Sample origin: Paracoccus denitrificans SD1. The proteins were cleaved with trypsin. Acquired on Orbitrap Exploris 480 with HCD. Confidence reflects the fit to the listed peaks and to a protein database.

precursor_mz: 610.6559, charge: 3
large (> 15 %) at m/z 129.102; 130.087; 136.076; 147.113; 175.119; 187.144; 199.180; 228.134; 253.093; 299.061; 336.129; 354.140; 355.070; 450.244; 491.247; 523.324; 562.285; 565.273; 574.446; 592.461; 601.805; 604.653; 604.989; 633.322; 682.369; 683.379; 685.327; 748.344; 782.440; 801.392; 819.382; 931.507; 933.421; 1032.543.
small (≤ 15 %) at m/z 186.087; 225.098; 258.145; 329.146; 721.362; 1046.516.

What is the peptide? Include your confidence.
1) DHTLFALTDGHVTFKK, high

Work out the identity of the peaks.
147.113 y1, 523.324 y4, 931.507 y8, 1032.543 y9, 682.369 y12(2+), 253.093 b2, 354.140 b3, 685.327 b6, 450.244 b8(2+), 129.102 y1-H2O, 130.087 y1-NH3, 336.129 b3-H2O, 225.098 a2, 604.653 prec-H2O(3+), 604.989 prec-NH3(3+)

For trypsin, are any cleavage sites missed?
Missed after K15; count 1.